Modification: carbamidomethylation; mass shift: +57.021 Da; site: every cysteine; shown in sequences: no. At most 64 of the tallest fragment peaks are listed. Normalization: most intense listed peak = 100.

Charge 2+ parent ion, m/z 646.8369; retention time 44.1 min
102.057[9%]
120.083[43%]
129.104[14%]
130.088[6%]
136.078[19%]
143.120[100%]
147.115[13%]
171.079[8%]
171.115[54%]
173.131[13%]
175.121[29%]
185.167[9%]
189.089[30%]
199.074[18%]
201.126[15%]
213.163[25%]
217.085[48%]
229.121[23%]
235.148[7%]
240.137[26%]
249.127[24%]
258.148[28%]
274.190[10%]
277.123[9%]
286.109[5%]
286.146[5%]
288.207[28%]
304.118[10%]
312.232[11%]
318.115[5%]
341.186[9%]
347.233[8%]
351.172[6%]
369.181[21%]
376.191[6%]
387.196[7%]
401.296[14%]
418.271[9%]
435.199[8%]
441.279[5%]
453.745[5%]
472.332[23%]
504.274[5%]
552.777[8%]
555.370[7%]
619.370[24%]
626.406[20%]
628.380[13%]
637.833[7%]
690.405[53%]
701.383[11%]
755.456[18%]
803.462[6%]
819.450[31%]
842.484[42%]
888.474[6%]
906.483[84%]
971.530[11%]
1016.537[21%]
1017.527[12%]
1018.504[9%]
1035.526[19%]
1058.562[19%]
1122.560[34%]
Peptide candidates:
#1 GLSESEAM(+15.99)AIIR (confident, 99%)
Mods: oxidation on M8
Elemental formula: C53H93N15O20S
Precursor error: +11.6 ppm
Share of listed intensity explained: 70%
Bonds covered: 10 of 11
Explained peaks: [(175.121, "y1"), (288.207, "y2"), (401.296, "y3"), (472.332, "y4"), (619.370, "y5"), (690.405, "y6"), (819.450, "y7"), (906.483, "y8"), (453.745, "y8++"), (1035.526, "y9"), (1122.560, "y10"), (171.115, "b2"), (258.148, "b3"), (387.196, "b4"), (555.370, "y5-CH4SO"), (626.406, "y6-CH4SO"), (842.484, "y8-CH4SO"), (888.474, "y8-H2O"), (971.530, "y9-CH4SO"), (1018.504, "y9-NH3"), (1058.562, "y10-CH4SO"), (552.777, "y10-H2O++"), (240.137, "b3-H2O"), (369.181, "b4-H2O"), (143.120, "a2"), (637.833, "p-H2O++"), (173.131, "int. LS-CO"), (189.089, "int. SE-CO"), (199.074, "int. SE-H2O"), (201.126, "int. LS"), (217.085, "int. SE"), (286.109, "int. SES-H2O"), (304.118, "int. SES"), (102.057, "imm(E)")]

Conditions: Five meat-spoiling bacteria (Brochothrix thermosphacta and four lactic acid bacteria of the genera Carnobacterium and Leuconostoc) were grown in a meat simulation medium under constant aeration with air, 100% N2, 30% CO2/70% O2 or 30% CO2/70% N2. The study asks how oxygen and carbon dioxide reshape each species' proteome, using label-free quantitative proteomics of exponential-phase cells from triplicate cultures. Recorded for this sample: material: bacterial cells; medium: meat simulation medium; time: exponential growth phase. Enzymatic digestion was performed using trypsin. Data were collected with HCD fragmentation on Q Exactive HF-X.